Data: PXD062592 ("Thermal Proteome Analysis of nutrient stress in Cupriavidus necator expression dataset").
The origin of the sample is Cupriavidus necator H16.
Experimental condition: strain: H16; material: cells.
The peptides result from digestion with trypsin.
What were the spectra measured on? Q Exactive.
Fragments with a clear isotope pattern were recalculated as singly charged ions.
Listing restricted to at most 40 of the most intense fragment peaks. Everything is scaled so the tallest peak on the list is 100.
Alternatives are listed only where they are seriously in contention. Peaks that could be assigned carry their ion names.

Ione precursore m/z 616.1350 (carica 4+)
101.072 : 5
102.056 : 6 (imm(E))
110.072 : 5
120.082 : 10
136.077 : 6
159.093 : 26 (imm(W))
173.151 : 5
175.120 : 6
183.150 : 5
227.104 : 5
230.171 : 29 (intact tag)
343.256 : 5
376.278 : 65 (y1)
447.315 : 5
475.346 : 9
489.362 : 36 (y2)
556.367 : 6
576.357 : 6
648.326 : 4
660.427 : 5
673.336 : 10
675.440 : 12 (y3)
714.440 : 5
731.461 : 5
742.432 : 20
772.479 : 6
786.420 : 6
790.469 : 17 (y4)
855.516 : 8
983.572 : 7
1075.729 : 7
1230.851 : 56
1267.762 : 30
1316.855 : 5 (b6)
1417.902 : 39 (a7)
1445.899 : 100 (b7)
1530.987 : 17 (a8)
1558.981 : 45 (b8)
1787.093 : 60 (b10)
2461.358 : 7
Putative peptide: [TMT6plex]-K[TMT6plex]K[TMT6plex]PSTSELIDWLK[TMT6plex]
Estimated confidence: 0.99
PTMs: a TMT 6/10/11-plex tag on the N-terminus, a TMT 6/10/11-plex tag on K1, a TMT 6/10/11-plex tag on K2 and a TMT 6/10/11-plex tag on K13
Elemental formula: C103[13C]16H197N21[15N]4O29
Theoretical neutral mass: 2460.5127 Da
Mass error: -0.7 ppm
Bond coverage: 7 of 12
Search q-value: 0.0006
From protein: MoxR family ATPase (H16_A1118, Q0KCL2)
Organism: Cupriavidus necator
Residues whose order the peaks leave open: K1-S6